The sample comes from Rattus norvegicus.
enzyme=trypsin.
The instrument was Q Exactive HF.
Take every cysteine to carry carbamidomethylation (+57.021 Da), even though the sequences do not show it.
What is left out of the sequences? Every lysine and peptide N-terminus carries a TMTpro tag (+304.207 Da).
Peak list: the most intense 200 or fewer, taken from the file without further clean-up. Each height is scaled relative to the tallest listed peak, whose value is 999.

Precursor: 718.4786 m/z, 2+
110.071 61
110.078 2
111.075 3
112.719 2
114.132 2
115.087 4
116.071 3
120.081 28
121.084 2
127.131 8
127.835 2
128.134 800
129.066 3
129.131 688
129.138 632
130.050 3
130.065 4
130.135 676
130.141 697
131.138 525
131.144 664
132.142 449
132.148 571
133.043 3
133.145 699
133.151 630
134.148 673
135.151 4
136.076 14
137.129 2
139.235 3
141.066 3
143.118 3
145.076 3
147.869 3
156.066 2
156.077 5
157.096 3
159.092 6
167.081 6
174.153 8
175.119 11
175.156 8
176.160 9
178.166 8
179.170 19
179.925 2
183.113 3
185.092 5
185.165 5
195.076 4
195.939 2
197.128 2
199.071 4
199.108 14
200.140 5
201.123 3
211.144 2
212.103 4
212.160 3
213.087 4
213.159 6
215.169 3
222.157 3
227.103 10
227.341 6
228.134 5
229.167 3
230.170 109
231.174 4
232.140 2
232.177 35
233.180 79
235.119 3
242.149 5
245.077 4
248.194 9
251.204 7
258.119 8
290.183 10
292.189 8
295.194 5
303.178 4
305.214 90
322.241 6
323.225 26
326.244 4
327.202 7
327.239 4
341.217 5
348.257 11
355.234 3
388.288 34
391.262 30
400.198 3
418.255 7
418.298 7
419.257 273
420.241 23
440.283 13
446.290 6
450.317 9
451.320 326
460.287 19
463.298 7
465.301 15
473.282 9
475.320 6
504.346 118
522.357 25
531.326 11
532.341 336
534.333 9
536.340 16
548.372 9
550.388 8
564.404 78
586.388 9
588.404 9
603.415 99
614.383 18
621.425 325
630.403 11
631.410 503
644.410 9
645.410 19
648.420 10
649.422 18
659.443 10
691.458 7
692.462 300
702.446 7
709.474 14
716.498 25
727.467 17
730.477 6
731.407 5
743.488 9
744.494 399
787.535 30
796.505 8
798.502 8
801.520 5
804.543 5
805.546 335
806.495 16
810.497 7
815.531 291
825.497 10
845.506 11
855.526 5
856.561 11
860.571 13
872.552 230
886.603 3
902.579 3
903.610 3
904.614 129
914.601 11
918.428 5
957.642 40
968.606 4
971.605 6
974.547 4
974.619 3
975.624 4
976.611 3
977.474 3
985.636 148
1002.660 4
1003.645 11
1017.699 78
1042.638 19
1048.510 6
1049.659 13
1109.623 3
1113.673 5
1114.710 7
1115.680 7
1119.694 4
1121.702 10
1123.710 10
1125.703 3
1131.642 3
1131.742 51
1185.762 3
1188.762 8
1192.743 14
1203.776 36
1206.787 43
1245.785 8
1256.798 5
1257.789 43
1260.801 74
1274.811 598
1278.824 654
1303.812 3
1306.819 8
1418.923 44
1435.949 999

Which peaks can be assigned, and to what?
tag reporter: 127.131
tag reporter: 128.134
int AG: 129.066
tag reporter: 129.131
tag reporter: 129.138
tag reporter: 130.135
tag reporter: 130.141
tag reporter: 131.138
tag reporter: 131.144
tag reporter: 132.142
tag reporter: 132.148
tag reporter: 133.145
tag reporter: 133.151
tag reporter: 134.148
tag reporter: 135.151
int LV-CO: 185.165
int LV: 213.159
int LAG: 242.149
cleaved tag: 305.214
int LVL: 326.244
int VLAG: 341.217
int LAGI: 355.234
a1+: 391.262
b1+: 419.257
y1+: 451.320
a2+: 504.346
b2+: 532.341
y2+: 564.404
a3+: 603.415
b3-NH3+: 614.383
y3+: 621.425
b3+: 631.410
y4+: 692.462
p-H2O++: 709.474
a4+: 716.498
b4-NH3+: 727.467
b4+: 744.494
a5+: 787.535
b5-NH3+: 798.502
y5+: 805.546
b5+: 815.531
b6-NH3+: 855.526
b6+: 872.552
y6+: 904.614
a7+: 957.642
b7-NH3+: 968.606
b7+: 985.636
y7+: 1017.699
p+: 1435.949

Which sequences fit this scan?
NLVLAGIK, 99%